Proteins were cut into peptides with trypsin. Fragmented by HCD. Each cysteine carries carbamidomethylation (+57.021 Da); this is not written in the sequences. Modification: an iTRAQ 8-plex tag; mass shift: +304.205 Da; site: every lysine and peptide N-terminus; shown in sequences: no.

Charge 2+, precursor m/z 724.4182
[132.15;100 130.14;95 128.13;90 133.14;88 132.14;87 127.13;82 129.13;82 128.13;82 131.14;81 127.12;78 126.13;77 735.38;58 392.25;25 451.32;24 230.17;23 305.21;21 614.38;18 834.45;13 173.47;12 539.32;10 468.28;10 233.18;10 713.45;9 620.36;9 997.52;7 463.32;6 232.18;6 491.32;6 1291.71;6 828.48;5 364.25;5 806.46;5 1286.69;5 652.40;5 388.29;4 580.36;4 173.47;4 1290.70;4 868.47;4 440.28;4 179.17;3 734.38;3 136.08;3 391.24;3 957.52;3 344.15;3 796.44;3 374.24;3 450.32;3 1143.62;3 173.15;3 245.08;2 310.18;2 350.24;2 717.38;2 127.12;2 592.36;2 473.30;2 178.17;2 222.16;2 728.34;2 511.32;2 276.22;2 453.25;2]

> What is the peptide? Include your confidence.
#1 SVEDVYK	0.99

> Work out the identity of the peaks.
136.08 [immonium Y] | 305.21 [whole tag] | 364.25 [a1] | 392.25 [b1] | 451.32 [y1] | 463.32 [a2] | 473.30 [b2-H2O] | 491.32 [b2] | 592.36 [a3] | 614.38 [y2] | 620.36 [b3] | 713.45 [y3] | 717.38 [b4-H2O] | 735.38 [b4] | 806.46 [a5] | 828.48 [y4] | 834.45 [b5] | 957.52 [y5] | 997.52 [b6]